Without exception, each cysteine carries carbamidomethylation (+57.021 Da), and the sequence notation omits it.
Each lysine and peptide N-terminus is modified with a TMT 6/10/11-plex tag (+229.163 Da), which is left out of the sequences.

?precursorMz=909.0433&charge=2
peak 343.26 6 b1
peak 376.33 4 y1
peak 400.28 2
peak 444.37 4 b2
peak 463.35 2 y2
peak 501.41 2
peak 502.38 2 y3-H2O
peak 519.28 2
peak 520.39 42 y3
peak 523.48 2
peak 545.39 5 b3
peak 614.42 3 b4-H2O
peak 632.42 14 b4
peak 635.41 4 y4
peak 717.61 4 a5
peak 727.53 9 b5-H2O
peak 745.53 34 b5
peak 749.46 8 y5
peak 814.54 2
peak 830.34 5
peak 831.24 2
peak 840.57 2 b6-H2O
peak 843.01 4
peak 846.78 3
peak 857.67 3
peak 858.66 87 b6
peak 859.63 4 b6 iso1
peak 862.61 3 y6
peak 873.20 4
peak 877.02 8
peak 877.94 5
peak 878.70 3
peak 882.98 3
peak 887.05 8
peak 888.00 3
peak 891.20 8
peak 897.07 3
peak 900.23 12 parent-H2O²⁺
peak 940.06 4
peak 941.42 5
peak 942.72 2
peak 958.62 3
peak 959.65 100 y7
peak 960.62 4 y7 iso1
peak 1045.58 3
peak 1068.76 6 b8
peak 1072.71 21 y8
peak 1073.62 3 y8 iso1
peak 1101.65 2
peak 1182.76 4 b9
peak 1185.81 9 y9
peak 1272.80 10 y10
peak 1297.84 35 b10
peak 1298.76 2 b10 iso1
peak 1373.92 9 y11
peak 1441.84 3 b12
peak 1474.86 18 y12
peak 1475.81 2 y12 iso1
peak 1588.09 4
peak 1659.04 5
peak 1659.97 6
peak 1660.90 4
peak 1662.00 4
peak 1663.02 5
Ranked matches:
1. ITTSLLPINN[Deamidated]GSK [99%]
Modifications: deamidation on N10; Calculated monoisotopic mass: 1816.0712 Da; Precursor error: +0.5 ppm; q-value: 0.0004; Source protein: Sorting nexin-1 (SNX1, Q13596); Protein positions: 61-73; Measured neutral mass: 1816.072 Da

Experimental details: The sample material stems from Homo sapiens. The enzyme used for digestion was trypsin. Mass spectrometer: Orbitrap Fusion Lumos. Fragmentation method: CID. MS2 resolution: low (0.5 m/z tolerance).